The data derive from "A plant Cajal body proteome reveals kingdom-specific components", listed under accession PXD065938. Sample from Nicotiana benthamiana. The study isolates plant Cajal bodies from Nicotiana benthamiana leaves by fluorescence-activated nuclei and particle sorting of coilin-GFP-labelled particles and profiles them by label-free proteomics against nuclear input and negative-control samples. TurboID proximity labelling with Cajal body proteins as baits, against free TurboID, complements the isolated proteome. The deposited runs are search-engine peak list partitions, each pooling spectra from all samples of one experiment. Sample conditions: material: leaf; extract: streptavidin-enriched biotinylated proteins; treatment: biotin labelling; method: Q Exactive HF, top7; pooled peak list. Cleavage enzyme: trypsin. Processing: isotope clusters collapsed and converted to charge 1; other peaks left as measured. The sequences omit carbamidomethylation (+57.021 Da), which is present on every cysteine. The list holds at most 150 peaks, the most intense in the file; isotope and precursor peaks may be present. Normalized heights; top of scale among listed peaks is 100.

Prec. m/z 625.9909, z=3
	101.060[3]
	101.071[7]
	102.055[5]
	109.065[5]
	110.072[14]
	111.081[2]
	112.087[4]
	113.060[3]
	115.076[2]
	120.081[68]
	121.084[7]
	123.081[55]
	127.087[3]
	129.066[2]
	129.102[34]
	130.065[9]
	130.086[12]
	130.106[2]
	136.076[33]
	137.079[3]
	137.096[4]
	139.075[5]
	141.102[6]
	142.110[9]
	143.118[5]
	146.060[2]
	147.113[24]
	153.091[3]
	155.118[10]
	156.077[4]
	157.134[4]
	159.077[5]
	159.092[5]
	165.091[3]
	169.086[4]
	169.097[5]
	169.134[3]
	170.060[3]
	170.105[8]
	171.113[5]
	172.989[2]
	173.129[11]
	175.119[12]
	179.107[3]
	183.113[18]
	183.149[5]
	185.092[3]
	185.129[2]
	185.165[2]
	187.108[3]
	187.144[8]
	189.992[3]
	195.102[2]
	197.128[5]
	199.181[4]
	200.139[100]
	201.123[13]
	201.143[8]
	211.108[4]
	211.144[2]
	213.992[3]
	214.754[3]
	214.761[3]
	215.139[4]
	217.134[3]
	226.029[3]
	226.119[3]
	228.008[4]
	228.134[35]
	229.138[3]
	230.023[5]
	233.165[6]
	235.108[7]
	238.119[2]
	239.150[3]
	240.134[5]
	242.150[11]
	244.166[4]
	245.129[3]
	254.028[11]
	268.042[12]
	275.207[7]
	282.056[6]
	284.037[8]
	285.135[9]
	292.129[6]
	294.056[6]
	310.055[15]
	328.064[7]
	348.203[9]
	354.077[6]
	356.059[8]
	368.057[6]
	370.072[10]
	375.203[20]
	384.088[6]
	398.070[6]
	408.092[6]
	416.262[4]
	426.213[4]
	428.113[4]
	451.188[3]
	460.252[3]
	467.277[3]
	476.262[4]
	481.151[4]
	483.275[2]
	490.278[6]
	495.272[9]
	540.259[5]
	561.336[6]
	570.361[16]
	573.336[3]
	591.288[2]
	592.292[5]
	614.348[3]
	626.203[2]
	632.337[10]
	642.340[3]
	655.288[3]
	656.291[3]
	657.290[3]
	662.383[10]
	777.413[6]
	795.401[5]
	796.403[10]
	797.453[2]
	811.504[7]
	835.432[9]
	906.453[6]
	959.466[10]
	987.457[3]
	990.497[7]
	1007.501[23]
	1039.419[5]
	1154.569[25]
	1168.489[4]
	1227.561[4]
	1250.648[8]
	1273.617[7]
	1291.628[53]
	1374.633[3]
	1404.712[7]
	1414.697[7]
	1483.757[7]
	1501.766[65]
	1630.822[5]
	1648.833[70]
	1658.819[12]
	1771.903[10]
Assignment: NLFPIHFTEDTSAQKK (0.99)
Modifications: none; Formula: C85H130N22O26; Calculated mass: 1874.9527 Da; Precursor mass error: -1.0 ppm; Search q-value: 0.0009; Stretches of unproven order: N1-L2, S12-Q14
Annotation: 101.071 = immonium Q, 102.055 = immonium E, 110.072 = immonium H, 120.081 = immonium F, 121.084 = immonium F M+1, 129.102 = y1-H2O, 130.086 = y1-NH3, 130.106 = y1-H2O M+1, 147.113 = y1, 159.077 = int. SA, 183.149 = int. PI-CO, 200.139 = a2, 201.143 = a2 M+1, 211.108 = b2-NH3, 211.144 = int. PI, 217.134 = int. FP-CO, 228.134 = b2, 229.138 = b2 M+1, 245.129 = int. FP, 275.207 = y2, 285.135 = int. HF, 348.203 = int. PIH, 375.203 = b3, 495.272 = int. FPIH, 561.336 = y5, 662.383 = y6, 777.413 = y7, 906.453 = y8, 1007.501 = y9, 1154.569 = y10, 1273.617 = y11-H2O, 1291.628 = y11, 1404.712 = y12, 1483.757 = y13-H2O, 1501.766 = y13, 1630.822 = y14-H2O, 1648.833 = y14